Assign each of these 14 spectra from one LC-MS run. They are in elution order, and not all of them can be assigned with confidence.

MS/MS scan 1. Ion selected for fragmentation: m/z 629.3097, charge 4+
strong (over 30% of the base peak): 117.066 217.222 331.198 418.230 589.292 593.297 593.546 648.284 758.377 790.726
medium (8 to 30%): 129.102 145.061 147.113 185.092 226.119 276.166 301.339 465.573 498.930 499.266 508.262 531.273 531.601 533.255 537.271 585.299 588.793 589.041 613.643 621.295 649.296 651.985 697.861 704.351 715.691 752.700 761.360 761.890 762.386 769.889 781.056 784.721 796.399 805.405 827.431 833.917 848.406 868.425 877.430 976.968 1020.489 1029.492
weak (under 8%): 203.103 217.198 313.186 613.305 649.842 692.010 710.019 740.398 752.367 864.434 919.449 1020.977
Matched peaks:
y1 +K 147.113
y3 +PS 331.198
y4 +S 418.230
y5 +D 533.255
y6 +D 648.284
y7 +L 761.360
y8 +S 848.406
y19(3+) 692.010
y20(3+) +A 715.691
y21(3+) +Q 758.377
y22(3+) +P 790.726
y22(4+) 593.297
b2 +GS 145.061
b15(2+) 769.889
b16(2+) +Q 833.917
b17(2+) +S 877.430
b17(3+) 585.299
y1-18 129.102
y3-18 313.186
b8-17 752.367
b17-18(2+) 868.425
a2 117.066
internal-SP 185.092
internal-PQ 226.119
y22(4+) isotope 593.546
Top hit: GSPQAQTVRRSPSADQSLDDSPSK
P(correct): 99%
Mods: none | Precursor mass error: -0.4 ppm | Cleavages seen: 12 of 23 | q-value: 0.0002 | Organism: Mus musculus | Precursor neutral mass: 2513.210 Da | Order taken from the database: G1-S2, Q6-D15, P22-S23

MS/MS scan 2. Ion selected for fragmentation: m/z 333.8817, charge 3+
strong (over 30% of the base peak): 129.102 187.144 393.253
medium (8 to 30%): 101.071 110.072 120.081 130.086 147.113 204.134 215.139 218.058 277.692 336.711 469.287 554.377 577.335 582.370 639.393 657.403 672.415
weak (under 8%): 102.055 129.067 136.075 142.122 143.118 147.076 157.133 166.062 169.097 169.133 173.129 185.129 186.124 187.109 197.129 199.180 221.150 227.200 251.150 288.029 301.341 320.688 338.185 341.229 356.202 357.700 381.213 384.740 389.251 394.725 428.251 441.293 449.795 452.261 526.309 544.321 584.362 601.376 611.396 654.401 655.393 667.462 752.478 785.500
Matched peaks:
y1 +K 147.113
y2 +G 204.134
y5 +RQI 601.376
y6 +A 672.415
y6(2+) 336.711
y7 +L 785.500
y7(2+) 393.253
y8(2+) +L 449.795
b2 +TL 215.139
y1-18 129.102
y1-17 130.086
y2-18 186.124
y2-17 187.109
y4-17 428.251
y6-17 655.393
y7-17(2+) 384.740
b2-18 197.129
a2 187.144
internal-LA-28 157.133
internal-LA 185.129
internal-LAR 341.229
internal-ARQ 356.202
internal-LARQ 469.287
imm(Q) 101.071
Top hit: TLLARQIGK
P(correct): 99%
Mods: none | Precursor mass error: -0.4 ppm | Cleavages seen: 6 of 8 | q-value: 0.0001 | Organism: Mus musculus | Precursor neutral mass: 998.623 Da | Order taken from the database: R5-I7

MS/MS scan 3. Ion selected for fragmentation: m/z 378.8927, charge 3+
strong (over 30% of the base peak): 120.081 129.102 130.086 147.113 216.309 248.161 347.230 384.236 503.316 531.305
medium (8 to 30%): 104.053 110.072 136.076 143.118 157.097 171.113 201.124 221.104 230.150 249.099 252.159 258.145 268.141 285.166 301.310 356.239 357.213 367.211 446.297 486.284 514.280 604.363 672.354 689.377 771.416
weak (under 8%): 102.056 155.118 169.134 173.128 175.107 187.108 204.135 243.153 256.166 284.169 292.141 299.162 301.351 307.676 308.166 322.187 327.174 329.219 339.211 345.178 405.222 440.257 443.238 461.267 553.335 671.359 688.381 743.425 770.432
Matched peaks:
y1 +K 147.113
y2 +T 248.161
y3 +V 347.230
y4 +V 446.297
y5 +G 503.316
y5(2+) 252.159
y6 +T 604.363
b2 +QR 285.166
b3 +V 384.236
b4 +F 531.305
b6 +TG 689.377
y1-18 129.102
y1-17 130.086
y2-18 230.150
y3-18 329.219
y5-17 486.284
b2-17 268.141
b3-17 367.211
b4-17 514.280
b5-18(2+) 307.676
b5-17(2+) 308.166
b6-18 671.359
b6-17 672.354
b7-18 770.432
b7-17 771.416
a3 356.239
internal-GV 157.097
internal-VT-28 173.128
internal-VT 201.124
internal-GVV 256.166
internal-TGV 258.145
internal-TGVV 357.213
imm(F) 120.081
Top hit: QRVFTGVVTK
P(correct): 99%
Mods: none | Precursor mass error: +0.5 ppm | Cleavages seen: 8 of 9 | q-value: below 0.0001 | Organism: Mus musculus | Precursor neutral mass: 1133.656 Da | Order taken from the database: Q1-R2

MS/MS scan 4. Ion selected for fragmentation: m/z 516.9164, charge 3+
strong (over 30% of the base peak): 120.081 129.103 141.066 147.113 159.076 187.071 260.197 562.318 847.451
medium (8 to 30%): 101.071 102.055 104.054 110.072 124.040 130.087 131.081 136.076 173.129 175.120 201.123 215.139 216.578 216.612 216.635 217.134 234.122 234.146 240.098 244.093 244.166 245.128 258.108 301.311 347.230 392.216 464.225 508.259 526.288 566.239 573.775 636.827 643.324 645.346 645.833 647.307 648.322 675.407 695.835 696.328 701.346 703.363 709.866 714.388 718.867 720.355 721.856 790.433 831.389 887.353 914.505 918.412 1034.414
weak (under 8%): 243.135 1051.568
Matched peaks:
y1 +K 147.113
y2 +L 260.197
y9(2+) 573.775
y10(2+) +F 647.307
y11(2+) +P 695.835
y11(3+) 464.225
b2 +AS 159.076
y1-18 129.103
y1-17 130.087
b2-18 141.066
a2 131.081
imm(Q) 101.071
imm(E) 102.055
imm(F) 120.081
Top hit: ASPFEEDQNRDLK
P(correct): 90%
Mods: none | Precursor mass error: +3.7 ppm | Cleavages seen: 5 of 12 | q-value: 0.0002 | Organism: Mus musculus | Precursor neutral mass: 1547.727 Da | Order taken from the database: A1-S2, E5-D11

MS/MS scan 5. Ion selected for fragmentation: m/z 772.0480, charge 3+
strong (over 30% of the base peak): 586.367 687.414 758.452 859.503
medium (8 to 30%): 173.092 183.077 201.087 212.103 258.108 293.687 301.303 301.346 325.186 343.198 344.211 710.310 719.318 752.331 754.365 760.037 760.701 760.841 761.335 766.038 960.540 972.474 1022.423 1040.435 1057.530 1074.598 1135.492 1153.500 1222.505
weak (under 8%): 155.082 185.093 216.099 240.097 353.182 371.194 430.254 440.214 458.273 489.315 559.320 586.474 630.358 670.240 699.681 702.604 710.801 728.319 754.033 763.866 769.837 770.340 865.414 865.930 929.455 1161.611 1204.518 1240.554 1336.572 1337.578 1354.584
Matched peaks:
y4 489.315
y5 +P 586.367
y5(2+) 293.687
y6 +T 687.414
y6(2+) 344.211
y7 +A 758.452
y8 +T 859.503
y8(2+) 430.254
y9 +T 960.540
y10 +N 1074.598
y11 +S 1161.611
y18(2+) 972.474
y20(2+) +GL 1057.530
b2 +EA 201.087
b3 +G 258.108
b4 +L 371.194
b10 1040.435
b11 +L 1153.500
b12 +S 1240.554
b13 +N 1354.584
b14(2+) +T 728.319
b2-18 183.077
b3-18 240.097
b4-18 353.182
b5-18 440.214
b10-18 1022.423
b11-18 1135.492
b13-18 1336.572
b13-17 1337.578
b14-18(2+) 719.318
b15-18(2+) 769.837
b15-17(2+) 770.340
a2 173.092
a4 343.198
p-18(3+) 766.038
internal-PS 185.093
internal-SQ 216.099
Top hit: EAGLSQSHDDLSNTTATPSVRK
P(correct): 99%
Mods: none | Precursor mass error: +1.1 ppm | Cleavages seen: 12 of 21 | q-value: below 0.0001 | Precursor neutral mass: 2313.122 Da | Order taken from the database: E1-A2, S5-D10, S19-K22

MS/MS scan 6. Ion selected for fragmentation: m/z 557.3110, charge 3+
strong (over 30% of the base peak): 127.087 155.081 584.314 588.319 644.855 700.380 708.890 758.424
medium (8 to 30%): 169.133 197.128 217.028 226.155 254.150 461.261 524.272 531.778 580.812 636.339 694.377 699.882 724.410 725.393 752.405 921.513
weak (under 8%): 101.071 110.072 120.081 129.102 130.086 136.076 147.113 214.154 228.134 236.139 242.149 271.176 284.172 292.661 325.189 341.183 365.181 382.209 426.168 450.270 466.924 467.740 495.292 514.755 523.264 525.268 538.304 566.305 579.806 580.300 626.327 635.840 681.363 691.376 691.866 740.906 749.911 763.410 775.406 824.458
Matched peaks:
y1 +K 147.113
y8(2+) 531.778
y9(2+) +I 588.319
y10(2+) +L 644.855
y11(2+) +Q 708.890
y12(2+) +V 758.424
y13(3+) +P 538.304
b2 +GP 155.081
b3 +V 254.150
b4 +Q 382.209
b5 +L 495.292
y1-18 129.102
y1-17 130.086
y8-17(2+) 523.264
y9-17(2+) 579.806
y11-18(2+) 699.882
y11-17(2+) 700.380
y12-17(2+) 749.911
b3-18 236.139
b4-17 365.181
a2 127.087
a3 226.155
internal-PV-28 169.133
internal-PV 197.128
internal-QL-28 214.154
internal-VQ 228.134
internal-QL 242.149
internal-PVQ 325.189
imm(Q) 101.071
Top hit: GPVQLIQQSEMRRK
P(correct): 99%
Mods: none | Precursor mass error: +1.1 ppm | Cleavages seen: 7 of 13 | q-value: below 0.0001 | Organism: Mus musculus | Precursor neutral mass: 1668.911 Da | Order taken from the database: Q7-R13
Likely co-fragmented peptide: ARLAGDPAPVVNDIHK, 3+, precursor 558.31. Ions: y2 284.172, b6 584.314, y5 626.327, b7 681.363, y6 725.393, b8 752.405, y7 824.458, y8 921.513

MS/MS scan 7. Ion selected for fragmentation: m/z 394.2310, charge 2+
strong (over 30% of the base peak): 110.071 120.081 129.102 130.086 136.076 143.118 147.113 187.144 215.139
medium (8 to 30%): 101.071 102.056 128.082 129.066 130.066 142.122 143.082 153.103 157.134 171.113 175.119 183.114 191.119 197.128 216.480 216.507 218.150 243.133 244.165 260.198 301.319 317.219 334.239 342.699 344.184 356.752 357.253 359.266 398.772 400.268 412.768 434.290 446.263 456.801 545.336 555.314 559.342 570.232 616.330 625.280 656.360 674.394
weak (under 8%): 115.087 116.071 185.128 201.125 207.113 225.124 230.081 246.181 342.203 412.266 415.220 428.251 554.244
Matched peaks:
y1 +K 147.113
y2 +L 260.198
y3 +G 317.219
y4 +E 446.263
y5 +L 559.342
b3 +VEL 342.203
y1-18 129.102
y1-17 130.086
y4-18 428.251
a2 201.125
imm(E) 102.056
Top hit: VELEGLK
P(correct): 55%
Other contenders: LDLGELK (prob. 35%)
Another sequence also explains some of the peaks.
Precursor neutral mass: 786.447 Da

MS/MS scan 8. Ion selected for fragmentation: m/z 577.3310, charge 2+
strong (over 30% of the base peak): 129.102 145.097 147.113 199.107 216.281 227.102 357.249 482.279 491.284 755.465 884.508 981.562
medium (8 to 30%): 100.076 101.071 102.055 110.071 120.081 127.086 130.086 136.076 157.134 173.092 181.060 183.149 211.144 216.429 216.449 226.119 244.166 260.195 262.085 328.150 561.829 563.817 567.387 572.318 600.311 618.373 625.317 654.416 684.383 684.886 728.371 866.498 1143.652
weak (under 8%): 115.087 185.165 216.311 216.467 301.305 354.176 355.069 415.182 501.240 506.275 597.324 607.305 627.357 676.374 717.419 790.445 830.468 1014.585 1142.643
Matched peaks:
y1 +K 147.113
y2 +L 260.195
y3 +P 357.249
y5 +PL 567.387
y6 +S 654.416
y7 +T 755.465
y8 +E 884.508
y9 +P 981.562
y9(2+) 491.284
b2 +AT 173.092
y1-18 129.102
y1-17 130.086
y8-18 866.498
y9-18(2+) 482.279
a2 145.097
internal-PL-28 183.149
internal-TP 199.107
internal-PL 211.144
internal-PE 227.102
internal-TPE 328.150
internal-PETS 415.182
internal-PETSPL 625.317
imm(E) 102.055
Top hit: ATPETSPLPLK
P(correct): 90%
Mods: none | Precursor mass error: +7.3 ppm | Cleavages seen: 8 of 10 | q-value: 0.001 | Organism: Mus musculus | Precursor neutral mass: 1152.647 Da | Order taken from the database: A1-T2, P7-L8

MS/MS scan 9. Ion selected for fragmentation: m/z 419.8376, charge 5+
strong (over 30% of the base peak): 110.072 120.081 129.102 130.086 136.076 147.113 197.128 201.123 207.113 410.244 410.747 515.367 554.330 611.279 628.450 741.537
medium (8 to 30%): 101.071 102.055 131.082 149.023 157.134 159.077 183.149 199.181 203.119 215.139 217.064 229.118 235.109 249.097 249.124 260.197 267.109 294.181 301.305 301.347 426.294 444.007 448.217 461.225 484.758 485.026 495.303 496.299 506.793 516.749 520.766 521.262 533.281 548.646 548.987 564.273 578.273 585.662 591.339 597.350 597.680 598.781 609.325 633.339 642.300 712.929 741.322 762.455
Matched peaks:
y1 +K 147.113
y4 +LRV 515.367
y5 +I 628.450
y6 +L 741.537
y11(2+) 712.929
y12(2+) +V 762.455
y13(3+) +H 554.330
y14(3+) +E 597.350
b2 +AS 159.077
y1-18 129.102
y1-17 130.086
a2 131.082
imm(Q) 101.071
imm(E) 102.055
imm(H) 110.072
imm(F) 120.081
y14(3+) isotope 597.680
Top hit: ASFEHVDRFHQLILRVK
P(correct): 99%
Mods: none | Precursor mass error: +1.4 ppm | Cleavages seen: 9 of 16 | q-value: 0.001 | Organism: Mus musculus | Precursor neutral mass: 2094.152 Da | Order taken from the database: A1-S2, D7-Q11, L14-V16

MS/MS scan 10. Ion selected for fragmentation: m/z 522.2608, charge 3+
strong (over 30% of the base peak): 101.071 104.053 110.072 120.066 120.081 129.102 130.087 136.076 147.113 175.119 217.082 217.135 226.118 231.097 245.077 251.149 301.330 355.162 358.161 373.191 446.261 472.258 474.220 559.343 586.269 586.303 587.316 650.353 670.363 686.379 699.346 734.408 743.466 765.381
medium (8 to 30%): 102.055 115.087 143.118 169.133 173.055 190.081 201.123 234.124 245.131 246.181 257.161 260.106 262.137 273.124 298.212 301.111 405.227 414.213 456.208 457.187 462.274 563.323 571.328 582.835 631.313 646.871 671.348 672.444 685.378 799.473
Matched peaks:
y1 +K 147.113
y2 +V 246.181
y4 +CL 462.274
y5 +T 563.323
y6 +S 650.353
y7 +D 765.381
b2 +LH 251.149
b3 +Y 414.213
b6 +GDL 699.346
y1-18 129.102
y1-17 130.087
a6 671.348
imm(H) 110.072
imm(Y) 136.076
Top hit: LHYGDLTDSTCLVK
P(correct): 99%
Mods: none | Precursor mass error: +0.2 ppm | Cleavages seen: 9 of 13 | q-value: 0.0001 | Organism: Mus musculus | Precursor neutral mass: 1563.761 Da | Order taken from the database: L1-H2, G4-L6, C11-L12

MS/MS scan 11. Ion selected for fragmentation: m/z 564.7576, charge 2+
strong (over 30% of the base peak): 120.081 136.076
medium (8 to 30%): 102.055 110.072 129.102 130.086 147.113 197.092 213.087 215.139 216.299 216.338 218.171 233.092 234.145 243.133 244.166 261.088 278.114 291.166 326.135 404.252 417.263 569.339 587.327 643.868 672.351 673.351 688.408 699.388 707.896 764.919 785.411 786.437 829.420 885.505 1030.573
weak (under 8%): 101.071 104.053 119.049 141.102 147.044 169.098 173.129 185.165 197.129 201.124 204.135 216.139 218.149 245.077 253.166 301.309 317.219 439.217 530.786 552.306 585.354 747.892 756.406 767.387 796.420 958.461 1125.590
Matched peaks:
y1 +K 147.113
y1-18 129.102
y1-17 130.086
y2-17 233.092
b2-18 197.092
imm(M) 104.053
imm(F) 120.081
Top hit: VDMALFDSCK
P(correct): 60%
Precursor neutral mass: 1127.501 Da

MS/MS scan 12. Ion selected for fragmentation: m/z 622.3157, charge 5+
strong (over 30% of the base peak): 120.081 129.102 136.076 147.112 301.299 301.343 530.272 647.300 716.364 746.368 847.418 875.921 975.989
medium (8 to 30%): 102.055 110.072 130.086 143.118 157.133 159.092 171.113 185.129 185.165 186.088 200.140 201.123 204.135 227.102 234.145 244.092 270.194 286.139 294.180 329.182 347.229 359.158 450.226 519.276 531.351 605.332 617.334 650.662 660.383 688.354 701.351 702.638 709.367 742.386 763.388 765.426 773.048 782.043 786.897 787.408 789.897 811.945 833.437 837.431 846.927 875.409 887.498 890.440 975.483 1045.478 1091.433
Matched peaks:
y1 +K 147.112
y2 +S 234.145
y3 +L 347.229
y5 +AL 531.351
y15(2+) 846.927
y16(2+) +S 890.440
y18(2+) +GL 975.483
y18(3+) 650.662
y19(3+) +I 688.354
b5 647.300
b6 +V 746.368
b9 +GQN 1045.478
y1-18 129.102
y1-17 130.086
y14-18(2+) 787.408
imm(E) 102.055
imm(H) 110.072
imm(Y) 136.076
y18(2+) isotope 975.989
Top hit: KPEEYVGQNIGLSTCRHTAEEYAALLSK
P(correct): 90%
Mods: none | Precursor mass error: +0.9 ppm | Cleavages seen: 10 of 27 | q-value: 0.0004 | Organism: Mus musculus | Precursor neutral mass: 3106.542 Da | Order taken from the database: K1-Y5, G7-N9, G11-L12, T14-A23, A24-L25

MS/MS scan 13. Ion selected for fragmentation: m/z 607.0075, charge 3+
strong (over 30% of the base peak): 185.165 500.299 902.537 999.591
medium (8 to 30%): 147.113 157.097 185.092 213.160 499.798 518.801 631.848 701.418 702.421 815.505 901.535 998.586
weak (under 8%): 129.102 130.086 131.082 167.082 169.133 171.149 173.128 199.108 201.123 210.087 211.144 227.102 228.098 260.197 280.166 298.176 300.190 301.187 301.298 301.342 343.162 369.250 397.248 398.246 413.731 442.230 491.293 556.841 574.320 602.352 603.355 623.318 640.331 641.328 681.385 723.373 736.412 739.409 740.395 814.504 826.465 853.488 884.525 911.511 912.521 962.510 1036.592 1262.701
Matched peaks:
y1 +K 147.113
y3 +PG 301.187
y7 826.465
y7(2+) 413.731
y9 +PL 1036.592
y9(2+) 518.801
y11 +PE 1262.701
y11(2+) 631.848
y12(2+) +V 681.385
y1-18 129.102
y1-17 130.086
y4-17 397.248
y10-18(2+) 574.320
b3-18 228.098
a2 131.082
Top hit: GTSIVVPEPLHFQLPGK
P(correct): 90%
Mods: none | Precursor mass error: -1.8 ppm | Cleavages seen: 6 of 16 | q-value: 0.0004 | Organism: Mus musculus | Precursor neutral mass: 1818.001 Da | Order taken from the database: G1-V5, P7-E8, P9-L10, H11-L14, P15-G16
Likely co-fragmented peptide: VLPSIVNEVLK, 2+, precursor 605.87. Ions: b2 213.160, y2 260.197, y5 602.352, y6 701.418, y7 814.504, y8 901.535, y9 998.586

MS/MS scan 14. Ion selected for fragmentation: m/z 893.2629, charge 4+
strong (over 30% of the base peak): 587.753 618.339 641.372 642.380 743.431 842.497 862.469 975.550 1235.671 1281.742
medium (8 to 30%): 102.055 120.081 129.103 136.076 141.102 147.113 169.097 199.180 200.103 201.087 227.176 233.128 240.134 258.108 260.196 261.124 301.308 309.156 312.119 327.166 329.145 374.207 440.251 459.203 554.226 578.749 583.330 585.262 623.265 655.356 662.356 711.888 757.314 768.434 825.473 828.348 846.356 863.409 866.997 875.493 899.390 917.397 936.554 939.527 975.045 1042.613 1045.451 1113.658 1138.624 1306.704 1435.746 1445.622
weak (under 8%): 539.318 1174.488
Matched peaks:
y1 +K 147.113
y2 +I 260.196
y6 642.380
y7 +T 743.431
y8 +V 842.497
y10 +SL 1042.613
y11 +A 1113.658
y13 +PA 1281.742
y13(2+) 641.372
b2 +LL 227.176
b11 1138.624
b14(2+) +GIN 711.888
b15(2+) +L 768.434
b17(2+) +LT 875.493
b19(2+) +AG 939.527
b20(2+) +A 975.045
y1-18 129.103
y8-17 825.473
a2 199.180
internal-AGA 200.103
internal-PAA 240.134
internal-PAAS 327.166
internal-PAASL 440.251
internal-PAASLV 539.318
imm(E) 102.055
Top hit: LLLADENGRVGGINLLTAGALAGVPAASLVTPADVIK
P(correct): 90%
Mods: none | Precursor mass error: +0.9 ppm | Cleavages seen: 15 of 36 | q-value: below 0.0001 | Organism: Mus musculus | Precursor neutral mass: 3569.022 Da | Order taken from the database: L3-G11, G12-N14, L16-T17, A18-G19, L21-V24, P25-A26, S28-L29, P32-V35
Likely co-fragmented peptide: EPESFNAAAQEAEAPYISIACDLIK, 3+, precursor 894.10. Ions: y6 662.356, y8 862.469, b9 917.397, y9 975.550, b10 1045.451, y11 1235.671, y12 1306.704, y13 1435.746, b14 1445.622

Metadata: Organism: Mus musculus. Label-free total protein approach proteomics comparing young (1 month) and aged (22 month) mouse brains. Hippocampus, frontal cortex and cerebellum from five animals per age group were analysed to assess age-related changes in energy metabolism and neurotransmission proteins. The enzyme used for digestion was trypsin. Instrument: Q Exactive HF, HCD.